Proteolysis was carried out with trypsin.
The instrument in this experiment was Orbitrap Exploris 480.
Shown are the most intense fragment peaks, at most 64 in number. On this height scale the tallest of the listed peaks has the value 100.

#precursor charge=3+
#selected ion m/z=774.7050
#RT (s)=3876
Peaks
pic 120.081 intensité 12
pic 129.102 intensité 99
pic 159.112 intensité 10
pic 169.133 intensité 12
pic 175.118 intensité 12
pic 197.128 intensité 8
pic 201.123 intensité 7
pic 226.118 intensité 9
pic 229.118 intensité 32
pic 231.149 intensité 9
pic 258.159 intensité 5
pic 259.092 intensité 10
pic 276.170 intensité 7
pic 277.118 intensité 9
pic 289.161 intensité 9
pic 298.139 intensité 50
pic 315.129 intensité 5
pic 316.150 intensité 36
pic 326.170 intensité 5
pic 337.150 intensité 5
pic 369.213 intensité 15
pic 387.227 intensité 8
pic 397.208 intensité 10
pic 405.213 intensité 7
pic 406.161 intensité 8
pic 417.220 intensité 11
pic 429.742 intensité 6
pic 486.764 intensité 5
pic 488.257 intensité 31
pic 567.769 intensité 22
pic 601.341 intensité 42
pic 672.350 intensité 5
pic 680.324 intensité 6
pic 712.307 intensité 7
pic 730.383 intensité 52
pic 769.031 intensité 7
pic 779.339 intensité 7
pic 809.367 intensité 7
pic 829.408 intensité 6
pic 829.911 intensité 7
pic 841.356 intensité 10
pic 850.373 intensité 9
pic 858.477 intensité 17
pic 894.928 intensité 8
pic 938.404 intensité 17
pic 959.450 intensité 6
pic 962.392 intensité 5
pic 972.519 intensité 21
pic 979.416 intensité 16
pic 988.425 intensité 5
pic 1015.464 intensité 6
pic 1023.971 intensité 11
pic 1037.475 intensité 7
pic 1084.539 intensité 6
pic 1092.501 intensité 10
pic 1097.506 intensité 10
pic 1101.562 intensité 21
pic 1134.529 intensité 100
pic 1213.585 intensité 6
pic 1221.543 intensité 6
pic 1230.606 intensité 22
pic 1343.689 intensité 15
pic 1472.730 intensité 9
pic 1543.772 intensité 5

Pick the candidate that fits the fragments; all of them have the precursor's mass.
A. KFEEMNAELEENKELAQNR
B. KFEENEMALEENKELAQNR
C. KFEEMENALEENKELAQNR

Answer: A
b and y ions matched in the spectrum: 28 for A, 23 for B and 24 for C.

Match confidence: 0.99
Fragment matches: imm. F at 120.081, y1 at 175.118, b2-H2O at 258.159, int. EE at 259.092, b2 at 276.170, int. FE at 277.118, y2 at 289.161, int. NAE at 315.129, b3 at 405.213, int. FEE at 406.161, y3 at 417.220, y7²⁺ at 429.742, y8²⁺ at 486.764, y4 at 488.257, y5 at 601.341, y11²⁺ at 672.350, y6 at 730.383, precursor-NH3³⁺ at 769.031, b6 at 779.339, y14²⁺ at 829.408, y14²⁺ iso1 at 829.911, b7 at 850.373, y7 at 858.477, y15²⁺ at 894.928, y16²⁺ at 959.450, b8-NH3 at 962.392, y8 at 972.519, b8 at 979.416, y17-NH3²⁺ at 1015.464, y17²⁺ at 1023.971, y9-NH3 at 1084.539, b9 at 1092.501, y18²⁺ at 1097.506, y9 at 1101.562, y10-NH3 at 1213.585, b10 at 1221.543, y10 at 1230.606, y11 at 1343.689, y12 at 1472.730, y13 at 1543.772
Looks chimeric with: LDSVPVEEQEEFK (2+), giving b2 at 229.118, b3 at 316.150, y5 at 680.324, y6 at 809.367, y7 at 938.404, y8 at 1037.475, y9 at 1134.529